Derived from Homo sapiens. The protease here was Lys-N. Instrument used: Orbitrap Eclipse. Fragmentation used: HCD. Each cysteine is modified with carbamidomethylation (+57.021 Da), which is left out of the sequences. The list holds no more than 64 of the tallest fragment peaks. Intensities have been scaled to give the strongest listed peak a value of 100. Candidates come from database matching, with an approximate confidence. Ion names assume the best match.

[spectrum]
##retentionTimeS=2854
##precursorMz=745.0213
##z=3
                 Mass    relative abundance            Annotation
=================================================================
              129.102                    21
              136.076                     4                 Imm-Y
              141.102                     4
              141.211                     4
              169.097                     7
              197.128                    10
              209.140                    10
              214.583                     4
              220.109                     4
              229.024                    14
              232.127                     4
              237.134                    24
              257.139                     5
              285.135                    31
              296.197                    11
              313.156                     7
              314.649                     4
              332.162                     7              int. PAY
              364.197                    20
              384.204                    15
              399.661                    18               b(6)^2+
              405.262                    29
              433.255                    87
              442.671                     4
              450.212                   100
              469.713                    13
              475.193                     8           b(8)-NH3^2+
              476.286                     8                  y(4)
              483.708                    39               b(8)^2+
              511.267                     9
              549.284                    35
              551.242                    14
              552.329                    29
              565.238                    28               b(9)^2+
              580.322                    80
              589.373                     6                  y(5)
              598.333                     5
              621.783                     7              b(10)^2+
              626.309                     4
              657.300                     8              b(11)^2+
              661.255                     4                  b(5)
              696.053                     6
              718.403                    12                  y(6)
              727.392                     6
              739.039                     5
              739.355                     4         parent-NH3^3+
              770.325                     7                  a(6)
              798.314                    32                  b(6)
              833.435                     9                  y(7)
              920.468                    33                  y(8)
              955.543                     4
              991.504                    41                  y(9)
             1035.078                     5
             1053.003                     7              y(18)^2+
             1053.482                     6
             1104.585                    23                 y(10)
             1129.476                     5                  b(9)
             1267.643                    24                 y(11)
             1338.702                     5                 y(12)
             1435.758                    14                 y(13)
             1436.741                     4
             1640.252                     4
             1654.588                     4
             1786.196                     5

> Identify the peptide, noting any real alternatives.
KCNEEHPAYLASDEITTVR (confidence 0.99)

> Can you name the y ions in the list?
y4, y5, y6, y7, y8, y9, y10, y11, y12, y13 and y18.

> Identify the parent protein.
Dynamin-like GTPase OPA1, mitochondrial (OPA1, O60313), residues 800 to 818.